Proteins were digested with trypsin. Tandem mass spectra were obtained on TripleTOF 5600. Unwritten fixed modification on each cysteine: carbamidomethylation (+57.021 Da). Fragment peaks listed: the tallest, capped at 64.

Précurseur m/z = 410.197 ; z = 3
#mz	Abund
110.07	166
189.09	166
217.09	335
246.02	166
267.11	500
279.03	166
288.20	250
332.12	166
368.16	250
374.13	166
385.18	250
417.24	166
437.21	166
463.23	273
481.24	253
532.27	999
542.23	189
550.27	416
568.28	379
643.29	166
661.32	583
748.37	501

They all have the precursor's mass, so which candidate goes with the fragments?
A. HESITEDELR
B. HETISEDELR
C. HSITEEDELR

(B)
b and y ions matched: 6 for A, 8 for B and 5 for C.

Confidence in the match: very likely, 90%
Peaks accounted for: 288.20 (y2); 417.24 (y3); 532.27 (y4); 661.32 (y5); 267.11 (b2); 368.16 (b3); 481.24 (b4); 568.28 (b5); 463.23 (b4-18); 550.27 (b5-18)